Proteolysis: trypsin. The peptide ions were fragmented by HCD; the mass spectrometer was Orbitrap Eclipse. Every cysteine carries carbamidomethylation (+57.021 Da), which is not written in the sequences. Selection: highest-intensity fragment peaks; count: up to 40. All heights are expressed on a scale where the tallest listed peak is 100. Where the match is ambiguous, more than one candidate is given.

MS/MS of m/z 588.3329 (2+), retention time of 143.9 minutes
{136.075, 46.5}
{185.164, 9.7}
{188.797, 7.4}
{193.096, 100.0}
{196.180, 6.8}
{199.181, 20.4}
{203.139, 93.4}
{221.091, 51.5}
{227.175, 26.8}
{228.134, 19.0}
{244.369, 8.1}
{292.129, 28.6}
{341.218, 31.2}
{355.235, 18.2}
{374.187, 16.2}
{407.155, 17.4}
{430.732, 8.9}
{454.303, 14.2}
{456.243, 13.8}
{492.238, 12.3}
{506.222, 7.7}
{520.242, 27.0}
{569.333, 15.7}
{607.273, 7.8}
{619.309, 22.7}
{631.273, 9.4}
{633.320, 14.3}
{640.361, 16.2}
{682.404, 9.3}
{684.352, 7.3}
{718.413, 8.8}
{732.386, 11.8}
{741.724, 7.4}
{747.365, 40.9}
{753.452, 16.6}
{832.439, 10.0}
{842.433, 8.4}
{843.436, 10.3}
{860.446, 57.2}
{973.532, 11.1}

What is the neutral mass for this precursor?
1174.651 Da, calculated as (m/z − 1.00728) × 2.

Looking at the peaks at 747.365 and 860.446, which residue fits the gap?
A residue mass of 113.084, that of leucine or isoleucine (L/I), matches the observed gap of 113.081.

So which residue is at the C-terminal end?
Alanine, symbol A.

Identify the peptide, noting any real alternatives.
1. GYADIVQLLLA (0.99)

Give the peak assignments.
136.075: Imm-Y; 193.096: a2; 199.181: int. LL-CO; 203.139: y2; 221.091: b2; 227.175: int. LL; 228.134: int. VQ; 292.129: b3; 341.218: int. IVQ; 355.235: int. QLL; 407.155: b4; 454.303: int. IVQL; 456.243: int. DIVQ; 520.242: b5; 619.309: b6; 747.365: b7; 842.433: b8-H2O; 860.446: b8; 973.532: b9

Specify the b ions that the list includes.
b2, b3, b4, b5, b6, b7, b8 and b9.

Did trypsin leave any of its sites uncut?
None were missed.

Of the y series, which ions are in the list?
y2.

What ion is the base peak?
Peak m/z 193.096 -> a2: the first 2 residues (GY), charge 1+, minus CO.